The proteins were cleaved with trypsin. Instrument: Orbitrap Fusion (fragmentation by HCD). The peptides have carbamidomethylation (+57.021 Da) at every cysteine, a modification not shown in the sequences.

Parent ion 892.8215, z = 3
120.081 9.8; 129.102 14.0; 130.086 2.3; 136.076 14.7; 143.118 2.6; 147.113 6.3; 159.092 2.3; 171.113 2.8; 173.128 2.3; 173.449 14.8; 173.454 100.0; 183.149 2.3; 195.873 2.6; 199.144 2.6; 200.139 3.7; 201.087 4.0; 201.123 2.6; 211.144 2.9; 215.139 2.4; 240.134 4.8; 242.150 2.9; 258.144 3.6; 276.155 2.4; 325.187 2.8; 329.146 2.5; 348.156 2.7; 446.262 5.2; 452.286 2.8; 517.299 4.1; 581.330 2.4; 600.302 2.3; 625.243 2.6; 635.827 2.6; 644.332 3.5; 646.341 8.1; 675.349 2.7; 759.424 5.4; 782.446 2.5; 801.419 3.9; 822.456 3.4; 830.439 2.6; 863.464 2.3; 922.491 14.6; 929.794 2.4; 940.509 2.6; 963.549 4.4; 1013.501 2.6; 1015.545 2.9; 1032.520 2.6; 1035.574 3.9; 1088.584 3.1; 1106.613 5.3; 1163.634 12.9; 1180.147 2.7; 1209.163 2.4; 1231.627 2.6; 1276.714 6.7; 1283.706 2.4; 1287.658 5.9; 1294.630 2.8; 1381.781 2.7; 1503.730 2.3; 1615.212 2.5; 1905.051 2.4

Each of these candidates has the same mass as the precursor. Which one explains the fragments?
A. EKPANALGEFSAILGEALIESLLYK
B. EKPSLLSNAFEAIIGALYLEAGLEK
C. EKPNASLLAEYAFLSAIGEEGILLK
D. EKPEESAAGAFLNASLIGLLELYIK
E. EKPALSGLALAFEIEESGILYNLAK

Option B, EKPSLLSNAFEAIIGALYLEAGLEK. The b and y ion matches total 2 for A, 15 for B, 4 for C, 2 for D and 3 for E.

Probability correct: 99%
Ions assigned: 120.081 F immonium; 129.102 y1-H2O; 130.086 y1-NH3; 136.076 Y immonium; 147.113 y1; 240.134 b2-H2O; 242.150 IGA internal; 258.144 b2; 276.155 y2; 348.156 AFE internal; 446.262 y4; 517.299 y5; 600.302 b11-NH3 2+; 644.332 b12 2+; 646.341 y6; 759.424 y7; 922.491 y8; 940.509 b9; 1035.574 y9; 1106.613 y10; 1163.634 y11; 1276.714 y12; 1287.658 b12